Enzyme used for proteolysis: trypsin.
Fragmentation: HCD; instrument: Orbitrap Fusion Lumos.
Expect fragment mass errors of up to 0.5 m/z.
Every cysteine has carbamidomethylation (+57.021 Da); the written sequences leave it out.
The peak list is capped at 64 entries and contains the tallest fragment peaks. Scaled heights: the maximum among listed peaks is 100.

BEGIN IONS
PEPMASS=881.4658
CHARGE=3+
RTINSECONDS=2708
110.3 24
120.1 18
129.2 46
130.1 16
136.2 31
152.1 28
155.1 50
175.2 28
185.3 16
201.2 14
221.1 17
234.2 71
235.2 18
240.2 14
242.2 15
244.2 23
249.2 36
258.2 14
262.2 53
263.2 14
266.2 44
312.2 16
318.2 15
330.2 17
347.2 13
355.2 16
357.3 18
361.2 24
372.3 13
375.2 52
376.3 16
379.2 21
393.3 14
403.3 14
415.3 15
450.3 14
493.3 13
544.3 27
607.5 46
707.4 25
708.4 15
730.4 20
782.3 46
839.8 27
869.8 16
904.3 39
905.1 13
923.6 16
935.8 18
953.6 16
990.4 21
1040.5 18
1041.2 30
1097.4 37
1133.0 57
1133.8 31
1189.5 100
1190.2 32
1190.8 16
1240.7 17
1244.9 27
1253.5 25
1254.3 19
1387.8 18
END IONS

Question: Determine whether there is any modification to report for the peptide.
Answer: None.

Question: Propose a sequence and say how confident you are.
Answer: HQLALTGDEDRLQLEWHQALLR
Confidence: firm

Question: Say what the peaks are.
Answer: y20(2+) at 1189.5, y19(2+) at 1133.0, y12(2+) at 782.3, b2 at 266.2, y14(2+) at 904.3, y18(2+) at 1097.4, b2-NH3 at 249.2, y1 at 175.2, y13(2+) at 839.8, y21(2+) at 1253.5, b3-H2O or b7(2+) at 361.2, y16(2+) at 990.4, b3 at 379.2, b13-H2O(2+) at 730.4, y17(2+) at 1040.5, y7 at 923.6, b16(2+) at 953.6, y3(2+) at 201.2, b4 at 450.3

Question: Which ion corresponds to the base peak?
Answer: You are looking at y20(2+) at m/z 1189.5, which corresponds to the last 20 residues (LALTGDEDRLQLEWHQALLR), charge 2+.